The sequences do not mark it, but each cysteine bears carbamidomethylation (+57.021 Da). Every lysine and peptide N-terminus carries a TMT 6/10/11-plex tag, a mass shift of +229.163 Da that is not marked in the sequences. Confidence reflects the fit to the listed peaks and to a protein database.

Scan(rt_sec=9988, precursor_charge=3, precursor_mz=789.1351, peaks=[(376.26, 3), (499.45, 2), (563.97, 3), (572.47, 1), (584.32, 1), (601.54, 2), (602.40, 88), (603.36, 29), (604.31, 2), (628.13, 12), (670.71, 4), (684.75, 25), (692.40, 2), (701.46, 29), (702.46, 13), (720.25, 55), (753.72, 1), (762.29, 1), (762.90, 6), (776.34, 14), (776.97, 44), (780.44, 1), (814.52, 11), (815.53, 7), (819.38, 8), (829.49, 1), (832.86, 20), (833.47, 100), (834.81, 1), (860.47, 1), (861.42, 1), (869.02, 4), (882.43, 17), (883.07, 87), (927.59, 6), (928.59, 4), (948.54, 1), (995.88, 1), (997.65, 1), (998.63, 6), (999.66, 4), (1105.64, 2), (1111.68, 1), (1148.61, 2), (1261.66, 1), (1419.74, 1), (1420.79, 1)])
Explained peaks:
y1 +K	376.26
y3 +PE	602.40
y4 +V	701.46
y5 +L	814.52
y6 +L	927.59
y7 +A	998.63
y8 +I	1111.68
b4	692.40
b6 +PA	860.47
b8++ +HE	563.97
b9++ +Q	628.13
b11++ +IA	720.25
b12++ +L	776.34
b13++ +L	833.47
b14++ +V	882.43
b10++ or y10++	684.75
y3 isotope	603.36
y4 isotope	702.46
y5 isotope	815.53
y6 isotope	928.59
y7 isotope	999.66
Interpretation: VLSYPAHEQIALLVPEK
Estimated probability: 99%
Other contenders: none found
Elemental formula: C105[13C]8H183N23[15N]2O29; Theoretical neutral mass: 2364.3823 Da; Matched intensity: 69%; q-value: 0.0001; Precursor neutral mass: 2364.383 Da; Order taken from the database: V1-Y4, P5-A6, H7-E8, P15-E16

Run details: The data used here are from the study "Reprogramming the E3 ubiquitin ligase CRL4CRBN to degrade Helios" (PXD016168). Sample species: Homo sapiens. Enzymatic digestion was performed using trypsin. These are CID spectra acquired on Orbitrap Fusion Lumos. MS2 resolution: low (0.5 m/z tolerance).